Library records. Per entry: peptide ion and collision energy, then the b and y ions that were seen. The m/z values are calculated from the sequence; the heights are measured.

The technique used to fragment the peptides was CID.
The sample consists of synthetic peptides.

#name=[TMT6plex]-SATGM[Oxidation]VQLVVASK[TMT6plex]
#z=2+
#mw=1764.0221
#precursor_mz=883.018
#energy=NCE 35
| Ion m/z | rel_int | Annotation |
| ----- | ----- | ----- |
| 633.413 | 1000 | y4 |
| 534.345 | 900 | y3 |
| 1132.623 | 530 | b9 |
| 463.308 | 520 | y2 |
| 973.624 | 500 | y7 |
| 732.482 | 490 | y5 |
| 1231.692 | 470 | b10 |
| 1033.555 | 390 | b8 |
| 845.566 | 370 | y6 |
| 376.276 | 350 | y1 |
| 792.412 | 330 | b6 |
| 1302.729 | 320 | b11 |
| 1072.693 | 270 | y8 |
| 489.287 | 240 | b3 |
| 920.471 | 240 | b7 |
| 693.344 | 230 | b5 |
| 1276.750 | 180 | y10 |
| 388.239 | 160 | b2 |
| 1389.761 | 160 | b12 |
| 317.202 | 130 | b1 |
| 546.308 | 130 | b4 |
| 1377.797 | 130 | y11 |
| 1448.834 | 100 | y12 |
| 1219.728 | 70 | y9 |
| 487.316 | 10 | y7 2+ |
| 689.402 | 10 | y11 2+ |
| 724.921 | 10 | y12 2+ |

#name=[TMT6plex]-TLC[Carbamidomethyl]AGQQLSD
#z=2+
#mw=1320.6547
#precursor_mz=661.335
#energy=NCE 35
| Ion m/z | rel_int | Annotation |
| ----- | ----- | ----- |
| 675.370 | 1000 | b4 |
| 860.450 | 790 | b6 |
| 988.508 | 790 | b7 |
| 647.299 | 579 | y6 |
| 1101.592 | 526 | b8 |
| 604.333 | 474 | b3 |
| 444.302 | 316 | b2 |
| 462.219 | 316 | y4 |
| 221.077 | 211 | y2 |
| 334.161 | 211 | y3 |
| 732.391 | 211 | b5 |
| 878.367 | 211 | y8 |
| 331.218 | 158 | b1 |
| 590.278 | 158 | y5 |
| 718.337 | 158 | y7 |
| 991.451 | 158 | y9 |

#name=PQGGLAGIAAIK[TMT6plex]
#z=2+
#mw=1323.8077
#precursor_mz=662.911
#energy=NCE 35
| Ion m/z | rel_int | Annotation |
| ----- | ----- | ----- |
| 631.434 | 1000 | y4 |
| 376.276 | 604 | y1 |
| 801.540 | 549 | y6 |
| 872.577 | 385 | y7 |
| 560.397 | 374 | y3 |
| 489.360 | 330 | y2 |
| 524.283 | 253 | b6 |
| 694.388 | 231 | b8 |
| 1099.704 | 209 | y10 |
| 581.304 | 187 | b7 |
| 836.462 | 187 | b10 |
| 949.547 | 176 | b11 |
| 765.425 | 154 | b9 |
| 744.518 | 143 | y5 |
| 985.661 | 121 | y8 |
| 453.246 | 110 | b5 |
| 226.119 | 88 | b2 |
| 614.385 | 77 | y11 2+ |
| 340.162 | 44 | b4 |
| 550.355 | 44 | y10 2+ |
| 436.792 | 33 | y7 2+ |
| 521.845 | 33 | y9 2+ |
| 1042.682 | 33 | y9 |
| 283.140 | 22 | b3 |

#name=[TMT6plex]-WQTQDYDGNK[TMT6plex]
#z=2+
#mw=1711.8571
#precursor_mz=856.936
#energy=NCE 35
| Ion m/z | rel_int | Annotation |
| ----- | ----- | ----- |
| 547.340 | 1000 | y3 |
| 1166.532 | 890 | b7 |
| 888.441 | 760 | b5 |
| 825.430 | 640 | y5 |
| 1169.564 | 200 | y8 |
| 544.308 | 170 | b2 |
| 416.250 | 150 | b1 |
| 940.457 | 150 | y6 |
| 1051.505 | 130 | b6 |
| 662.367 | 110 | y4 |
| 376.276 | 100 | y1 |
| 645.356 | 100 | b3 |
| 773.414 | 100 | b4 |
| 1297.622 | 90 | y9 |
| 1068.516 | 70 | y7 |
| 1337.596 | 60 | b9 |
| 490.319 | 30 | y2 |
| 1223.553 | 30 | b8 |